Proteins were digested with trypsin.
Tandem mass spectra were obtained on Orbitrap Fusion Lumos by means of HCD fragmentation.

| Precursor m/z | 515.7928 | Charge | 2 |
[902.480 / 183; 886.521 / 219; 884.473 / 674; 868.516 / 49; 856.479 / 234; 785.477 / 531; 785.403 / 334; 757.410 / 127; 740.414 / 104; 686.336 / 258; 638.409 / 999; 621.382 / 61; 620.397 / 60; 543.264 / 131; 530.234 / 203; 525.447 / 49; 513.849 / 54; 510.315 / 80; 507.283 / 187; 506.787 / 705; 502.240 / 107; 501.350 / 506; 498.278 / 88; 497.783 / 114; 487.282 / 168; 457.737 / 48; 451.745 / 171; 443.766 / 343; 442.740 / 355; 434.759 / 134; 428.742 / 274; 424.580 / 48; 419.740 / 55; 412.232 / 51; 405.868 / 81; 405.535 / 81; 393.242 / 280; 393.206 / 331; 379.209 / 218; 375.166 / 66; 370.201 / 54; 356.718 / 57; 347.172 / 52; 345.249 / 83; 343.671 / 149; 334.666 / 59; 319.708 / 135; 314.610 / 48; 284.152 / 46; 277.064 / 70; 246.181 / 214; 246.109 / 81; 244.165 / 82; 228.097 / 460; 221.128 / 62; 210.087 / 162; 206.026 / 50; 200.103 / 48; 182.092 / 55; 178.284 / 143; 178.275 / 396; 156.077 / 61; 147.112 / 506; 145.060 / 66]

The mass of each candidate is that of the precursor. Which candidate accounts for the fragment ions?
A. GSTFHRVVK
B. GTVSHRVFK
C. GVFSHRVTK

Result: A, GSTFHRVVK. Matches among the b and y ions: 20 for A, 5 for B and 4 for C.

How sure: 99%
Matched peaks: 638.409 (y5), 506.787 (prec-18^2+), 884.473 (b8), 785.477 (y6), 147.112 (y1), 501.350 (y4), 228.097 (b3-18), 442.740 (b8^2+), 443.766 (y7^2+), 785.403 (b7), 393.206 (b7^2+), 393.242 (y6^2+), 686.336 (b6), 856.479 (a8), 886.521 (y7), 246.181 (y2), 530.234 (b5), 507.283 (prec-17^2+), 487.282 (y8^2+), 343.671 (b6^2+), 319.708 (y5^2+), 434.759 (y7-18^2+), 757.410 (a7), 502.240 (a5), 345.249 (y3), 246.109 (b3), 145.060 (b2), 375.166 (b4-18), 621.382 (y5-17), 334.666 (b6-18^2+), 868.516 (y7-18)